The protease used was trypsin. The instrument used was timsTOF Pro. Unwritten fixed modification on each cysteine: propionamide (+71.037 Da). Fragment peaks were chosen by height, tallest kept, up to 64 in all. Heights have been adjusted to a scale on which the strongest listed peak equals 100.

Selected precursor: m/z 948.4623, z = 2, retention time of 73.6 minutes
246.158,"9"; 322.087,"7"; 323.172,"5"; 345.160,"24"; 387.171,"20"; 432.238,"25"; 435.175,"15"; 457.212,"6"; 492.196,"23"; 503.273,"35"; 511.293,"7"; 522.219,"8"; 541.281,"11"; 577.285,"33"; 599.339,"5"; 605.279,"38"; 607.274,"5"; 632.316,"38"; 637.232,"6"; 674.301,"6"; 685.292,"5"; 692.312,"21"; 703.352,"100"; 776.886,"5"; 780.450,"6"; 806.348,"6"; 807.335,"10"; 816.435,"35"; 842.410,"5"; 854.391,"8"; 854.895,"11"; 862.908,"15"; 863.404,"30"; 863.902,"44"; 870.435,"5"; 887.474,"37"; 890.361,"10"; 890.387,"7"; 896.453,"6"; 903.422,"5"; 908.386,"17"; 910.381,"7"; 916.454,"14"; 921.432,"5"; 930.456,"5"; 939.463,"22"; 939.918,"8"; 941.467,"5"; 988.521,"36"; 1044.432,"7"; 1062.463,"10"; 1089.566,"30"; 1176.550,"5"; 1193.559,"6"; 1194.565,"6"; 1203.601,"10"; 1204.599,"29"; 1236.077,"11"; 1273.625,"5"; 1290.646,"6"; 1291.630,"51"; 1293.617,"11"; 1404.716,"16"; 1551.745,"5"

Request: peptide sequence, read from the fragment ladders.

Precursor m/z 948.4623 at 2+ works out to 1894.910 Da neutral mass.

y series (read from the C-terminus; start 19.018, water plus a proton):
y2 246.158: +227.140 = a mass that would fit A + R, or L/I + N, or Q + V
y3 432.238: +186.080 = W
y4 503.273: +71.035 = A
y5 632.316: +129.043 = E
y6 703.352: +71.036 = A
y7 816.435: +113.083 = L/I
y8 887.474: +71.039 = A
y9 988.521: +101.047 = T
y10 1089.566: +101.045 = T
y11 1204.599: +115.033 = perhaps D
y12 1291.630: +87.031 = S
y13 1404.716: +113.086 = L/I
y14 1551.745: +147.029 = M(+15.99)
MH+ - last y ion: 344.17 = residues not identified by this step

b ladder from the N-terminus, baseline proton = 1.007:
b? 345.160: +344.153 = residues not identified by this step
b? 492.196: +147.036 = M(+15.99)
b? 605.279: +113.083 = L/I
b? 692.312: +87.033 = S
b? 807.335: +115.023 = perhaps D
b? 908.386: +101.051 = T
b? 1193.559: +285.173 = residues not identified by this step

The steps fix <gap 344.153>M(ox)LS<gap 115.023>TTALAEAW<gap 227.140>, where a mass stands for residues that they leave open. Any L could be I.

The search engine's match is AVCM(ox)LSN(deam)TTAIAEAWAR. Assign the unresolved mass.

344.153 = AVC(pam) (calculated 344.152)
115.023 = N(deam) (calculated 115.027)
227.140 = AR (calculated 227.138)
Total: 1894.892 Da calculated, 1894.910 Da from the precursor.

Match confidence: 0.99
Fragment matches: 246.158: y2, 322.087: internal CM(ox), 345.160: b3, 432.238: y3, 435.175: internal CM(ox)L, 492.196: b4, 503.273: y4, 541.281: b5-CH4SO, 577.285: a5, 605.279: b5, 632.316: y5, 674.301: b6-H2O, 692.312: b6, 703.352: y6, 807.335: b7, 816.435: y7, 854.391: y15-H2O++, 854.895: y15-NH3++, 863.404: y15++, 863.902: y15++ isotope, 887.474: y8, 908.386: b8, 916.454: precursor-CH4SO++, 988.521: y9, 1062.463: b10-H2O, 1089.566: y10, 1193.559: b11, 1194.565: b11 isotope, 1204.599: y11, 1273.625: y12-H2O, 1291.630: y12, 1404.716: y13, 1551.745: y14